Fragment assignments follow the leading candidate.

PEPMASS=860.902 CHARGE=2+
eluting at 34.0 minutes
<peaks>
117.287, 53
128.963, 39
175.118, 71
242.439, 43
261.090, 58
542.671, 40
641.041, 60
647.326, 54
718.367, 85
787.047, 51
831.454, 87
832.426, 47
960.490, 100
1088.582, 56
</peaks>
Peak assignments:
175.118 → y1
261.090 → b2
647.326 → y5
718.367 → y6
831.454 → y7
960.490 → y8
1088.582 → y9
Call: MEENEKELAAC[+57.0215]QLR
Match probability: 99%
Mods: carbamidomethylation on C11
Elemental formula: C69H117N21O26S2
Calculated mass: 1719.7920 Da
Share of listed intensity explained: 61%
Backbone bonds with an ion: 7 of 13
Taxon: Homo sapiens

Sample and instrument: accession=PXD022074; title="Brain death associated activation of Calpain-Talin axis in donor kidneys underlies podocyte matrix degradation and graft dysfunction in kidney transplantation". The biological material was derived from Homo sapiens. Sample details: run type: fraction series; material: kidney cortex biopsy, pooled; fraction: gel slice 07. Proteins were cut into peptides with trypsin. Spectra from Q Exactive HF.